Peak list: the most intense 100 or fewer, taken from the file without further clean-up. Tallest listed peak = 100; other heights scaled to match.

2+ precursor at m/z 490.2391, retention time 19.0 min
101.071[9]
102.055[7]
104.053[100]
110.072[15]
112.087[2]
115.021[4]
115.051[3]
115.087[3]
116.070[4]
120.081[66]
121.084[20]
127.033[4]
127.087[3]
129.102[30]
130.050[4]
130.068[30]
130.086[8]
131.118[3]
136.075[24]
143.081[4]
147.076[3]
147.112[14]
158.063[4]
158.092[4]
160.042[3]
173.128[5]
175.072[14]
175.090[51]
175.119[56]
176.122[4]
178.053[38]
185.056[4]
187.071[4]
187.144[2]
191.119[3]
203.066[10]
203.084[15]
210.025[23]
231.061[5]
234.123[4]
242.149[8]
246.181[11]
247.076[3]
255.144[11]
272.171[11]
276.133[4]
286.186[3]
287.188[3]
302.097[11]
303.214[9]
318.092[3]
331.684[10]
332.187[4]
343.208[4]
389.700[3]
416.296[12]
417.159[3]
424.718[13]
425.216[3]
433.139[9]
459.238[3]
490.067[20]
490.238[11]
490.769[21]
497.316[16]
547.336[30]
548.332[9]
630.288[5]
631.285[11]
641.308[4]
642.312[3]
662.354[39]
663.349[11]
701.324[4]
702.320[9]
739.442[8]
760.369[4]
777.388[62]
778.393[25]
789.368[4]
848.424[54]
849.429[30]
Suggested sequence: MADDMLKR [0.99]
Modified residues: none
Elemental formula: C39H70N12O13S2
Monoisotopic mass: 978.4627 Da
Error: +1.0 ppm
Share of listed intensity explained: 51%
Cleavages seen: 7 of 7
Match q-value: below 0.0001
Source protein: 2-amino-3-ketobutyrate coenzyme A ligase, mitochondrial (GCAT, O75600)
Location: 362-369
Organism: Homo sapiens
Precursor neutral mass: 978.464 Da
Residues whose order the peaks leave open: none
Assignments:
imm(M) 104.05
imm(R-NH3) 112.09
y1-NH3 158.09
a2 175.09
y1 175.12
y1+i 176.12
internal AD 187.07
internal DD-CO 203.07
b2 203.08
internal DD 231.06
y2-NH3 286.19
internal ADD 302.10
y2 303.21
y5²⁺ 331.68
y5²⁺+i 332.19
y3 416.30
y7²⁺ 424.72
y7²⁺+i 425.22
b4 433.14
parent²⁺ 490.24
y4 547.34
y5 662.35
y6-NH3 760.37
y6 777.39
y6+i 778.39
y7 848.42
y7+i 849.43

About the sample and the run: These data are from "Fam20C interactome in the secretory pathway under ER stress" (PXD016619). The material is from Homo sapiens. Sample conditions: strain: HepG2; material: cells; genotype: FLAG-tagged Fam20C overexpression; extract: anti-FLAG immunoprecipitation, in-gel digest. Protein cleavage by trypsin. How were the spectra acquired? On Q Exactive, using HCD.